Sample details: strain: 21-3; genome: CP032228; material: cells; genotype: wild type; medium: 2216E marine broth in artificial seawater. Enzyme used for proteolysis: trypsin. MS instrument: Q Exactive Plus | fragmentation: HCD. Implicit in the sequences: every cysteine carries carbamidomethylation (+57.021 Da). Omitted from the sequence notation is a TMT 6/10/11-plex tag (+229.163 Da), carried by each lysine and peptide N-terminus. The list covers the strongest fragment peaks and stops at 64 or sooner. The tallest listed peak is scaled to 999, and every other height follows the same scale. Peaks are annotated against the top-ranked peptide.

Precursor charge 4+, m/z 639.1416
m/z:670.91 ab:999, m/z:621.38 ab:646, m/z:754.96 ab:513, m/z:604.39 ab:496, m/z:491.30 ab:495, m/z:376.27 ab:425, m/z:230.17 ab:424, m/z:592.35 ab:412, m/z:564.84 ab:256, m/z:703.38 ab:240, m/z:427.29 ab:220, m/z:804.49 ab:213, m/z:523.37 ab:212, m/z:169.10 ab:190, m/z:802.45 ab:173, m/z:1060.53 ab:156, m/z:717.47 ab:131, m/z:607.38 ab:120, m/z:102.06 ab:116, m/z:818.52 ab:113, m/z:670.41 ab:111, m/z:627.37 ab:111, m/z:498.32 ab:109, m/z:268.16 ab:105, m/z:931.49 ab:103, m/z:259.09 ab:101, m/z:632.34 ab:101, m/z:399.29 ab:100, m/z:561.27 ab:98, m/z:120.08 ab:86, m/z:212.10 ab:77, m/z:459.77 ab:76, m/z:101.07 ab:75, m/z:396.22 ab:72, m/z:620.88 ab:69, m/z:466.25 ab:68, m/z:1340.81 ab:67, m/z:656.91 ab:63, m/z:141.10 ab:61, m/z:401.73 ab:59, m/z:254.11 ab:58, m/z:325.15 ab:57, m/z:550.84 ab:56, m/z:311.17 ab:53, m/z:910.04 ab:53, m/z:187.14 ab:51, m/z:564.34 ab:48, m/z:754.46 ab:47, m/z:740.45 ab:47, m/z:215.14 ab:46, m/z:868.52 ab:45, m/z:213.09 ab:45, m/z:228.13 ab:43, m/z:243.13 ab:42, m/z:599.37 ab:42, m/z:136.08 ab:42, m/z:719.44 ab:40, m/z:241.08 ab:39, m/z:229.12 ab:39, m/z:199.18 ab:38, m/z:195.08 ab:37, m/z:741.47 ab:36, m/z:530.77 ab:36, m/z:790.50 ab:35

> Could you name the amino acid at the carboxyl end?
That is lysine (K).

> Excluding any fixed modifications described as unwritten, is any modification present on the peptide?
Nope.

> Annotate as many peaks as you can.
376.27 y1 +K | 491.30 y2 +D | 604.39 y3 +L | 717.47 y4 +L | 818.52 y5 +T | 561.27 b3 +DTD | 459.77 b4(2+) +K | 564.84 b6(2+) +PL | 621.38 b7(2+) +I | 1340.81 b8 +V | 670.91 b8(2+) | 719.44 b9(2+) +P | 754.96 b10(2+) +A | 804.49 b11(2+) +V | 868.52 b12(2+) +Q | 910.04 b13-H2O(2+) | 141.10 PA-CO internal | 169.10 PA internal | 187.14 TL-CO internal | 215.14 TL internal | 228.13 VQ internal | 229.12 LD internal | 268.16 VPA internal | 396.22 PAVQ internal | 101.07 imm Q | 230.17 tag ion

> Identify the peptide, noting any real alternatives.
DTDKPLIVPAVQTLLDK
Probability correct: 99%

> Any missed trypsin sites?
No site was missed.

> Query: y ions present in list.
y1, y2, y3, y4 and y5.